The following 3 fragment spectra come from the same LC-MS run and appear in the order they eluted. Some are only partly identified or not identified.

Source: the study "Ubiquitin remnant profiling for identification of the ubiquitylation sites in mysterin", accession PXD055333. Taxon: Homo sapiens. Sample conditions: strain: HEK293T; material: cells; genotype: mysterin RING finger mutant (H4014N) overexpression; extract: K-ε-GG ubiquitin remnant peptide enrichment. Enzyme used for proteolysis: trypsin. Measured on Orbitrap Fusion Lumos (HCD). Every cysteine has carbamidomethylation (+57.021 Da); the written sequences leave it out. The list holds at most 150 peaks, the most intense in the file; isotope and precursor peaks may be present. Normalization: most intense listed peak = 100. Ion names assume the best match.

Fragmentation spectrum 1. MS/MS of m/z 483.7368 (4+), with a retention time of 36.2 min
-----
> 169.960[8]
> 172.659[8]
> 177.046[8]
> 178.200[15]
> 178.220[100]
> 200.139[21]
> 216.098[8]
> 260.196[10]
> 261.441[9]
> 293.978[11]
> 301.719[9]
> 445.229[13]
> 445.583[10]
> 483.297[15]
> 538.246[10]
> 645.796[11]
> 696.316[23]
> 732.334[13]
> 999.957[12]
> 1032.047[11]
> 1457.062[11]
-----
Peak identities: 260.196 y2 +LK, 538.246 y9^2+, 645.796 y11^2+ +SQ, 696.316 y12^2+ +T, 200.139 a2
Top hit: NLK[GG]ATSQHECSSSQLK
Reliability: 90%

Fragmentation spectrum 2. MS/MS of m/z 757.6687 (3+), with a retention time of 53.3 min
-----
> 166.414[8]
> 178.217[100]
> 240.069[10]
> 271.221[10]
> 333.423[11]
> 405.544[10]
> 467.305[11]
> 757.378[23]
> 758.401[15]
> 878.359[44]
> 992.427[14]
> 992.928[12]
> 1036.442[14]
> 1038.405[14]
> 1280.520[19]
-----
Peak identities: 878.359 y7, 1038.405 y8 +C, 1280.520 y10 +LE, 992.427 y15^2+, 992.928 y15^2+ iso1
Top hit: LSSPSNYK[GG]LECPETDCEK
Reliability: 60%

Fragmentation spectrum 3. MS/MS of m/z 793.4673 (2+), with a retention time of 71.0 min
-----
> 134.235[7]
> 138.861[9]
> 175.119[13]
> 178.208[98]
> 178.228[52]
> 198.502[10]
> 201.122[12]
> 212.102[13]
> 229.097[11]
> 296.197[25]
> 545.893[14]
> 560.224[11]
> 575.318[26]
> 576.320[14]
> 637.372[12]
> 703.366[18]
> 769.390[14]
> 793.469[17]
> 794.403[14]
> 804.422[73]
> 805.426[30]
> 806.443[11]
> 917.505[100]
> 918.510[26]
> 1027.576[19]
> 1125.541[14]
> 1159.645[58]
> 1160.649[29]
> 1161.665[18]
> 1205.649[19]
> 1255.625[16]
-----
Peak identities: 175.119 y1 +R, 575.318 y5, 703.366 y6 +Q, 804.422 y7 +T, 917.505 y8 +L, 1159.645 y9 +K[GG], 201.122 b2 +IS, 296.197 b3-18, 793.469 p^2+, 576.320 y5 iso1, 805.426 y7 iso1, 918.510 y8 iso1, 1160.649 y9 iso1
Top hit: ISLLK[GG]LTQGETLR
Reliability: 99%